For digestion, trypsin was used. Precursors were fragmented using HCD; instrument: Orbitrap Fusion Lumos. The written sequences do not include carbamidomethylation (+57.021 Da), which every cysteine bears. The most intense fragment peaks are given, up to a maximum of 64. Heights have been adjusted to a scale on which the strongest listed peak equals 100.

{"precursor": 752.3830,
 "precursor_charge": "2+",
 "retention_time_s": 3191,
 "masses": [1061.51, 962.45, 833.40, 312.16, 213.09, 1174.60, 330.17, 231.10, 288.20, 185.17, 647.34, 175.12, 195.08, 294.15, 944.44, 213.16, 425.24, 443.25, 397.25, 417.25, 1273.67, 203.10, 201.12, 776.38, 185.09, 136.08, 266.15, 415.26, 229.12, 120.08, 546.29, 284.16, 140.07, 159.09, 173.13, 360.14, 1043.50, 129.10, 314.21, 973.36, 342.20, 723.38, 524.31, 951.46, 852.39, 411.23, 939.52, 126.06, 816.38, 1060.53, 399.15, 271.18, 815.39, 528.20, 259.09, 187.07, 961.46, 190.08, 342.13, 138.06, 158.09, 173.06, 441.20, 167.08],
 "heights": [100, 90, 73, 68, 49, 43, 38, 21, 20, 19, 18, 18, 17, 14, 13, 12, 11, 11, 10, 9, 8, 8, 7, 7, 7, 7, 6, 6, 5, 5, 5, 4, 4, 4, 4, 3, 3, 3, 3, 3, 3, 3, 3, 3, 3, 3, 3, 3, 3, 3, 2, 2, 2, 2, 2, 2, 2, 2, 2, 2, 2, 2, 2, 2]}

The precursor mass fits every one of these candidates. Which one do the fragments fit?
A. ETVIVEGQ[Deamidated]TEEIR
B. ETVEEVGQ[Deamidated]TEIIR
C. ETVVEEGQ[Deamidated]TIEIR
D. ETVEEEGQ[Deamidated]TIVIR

ETVIVEGQ[Deamidated]TEEIR, choice A.

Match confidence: high, 99%
Peaks accounted for: 1061.51 = y9; 962.45 = y8; 833.40 = y7; 312.16 = b3-H2O; 213.09 = b2-H2O; 1174.60 = y10; 330.17 = b3; 231.10 = b2; 288.20 = y2; 185.17 = int(VI-CO); 647.34 = y5; 175.12 = y1; 944.44 = y8-H2O; 213.16 = int(VI); 425.24 = b4-H2O; 443.25 = b4; 417.25 = y3; 1273.67 = y11; 203.10 = a2; 201.12 = int(TV); 776.38 = y6; 415.26 = a4; 229.12 = int(VE); 546.29 = y4; 173.13 = int(TV-CO); 360.14 = int(Q[Deamidated]TE); 1043.50 = y9-H2O; 314.21 = int(TVI); 342.20 = int(IVE); 524.31 = b5-H2O; 816.38 = y7-NH3; 271.18 = y2-NH3; 815.39 = y7-H2O; 259.09 = int(EE); 187.07 = int(EG); 342.13 = int(Q[Deamidated]TE-H2O); 158.09 = y1-NH3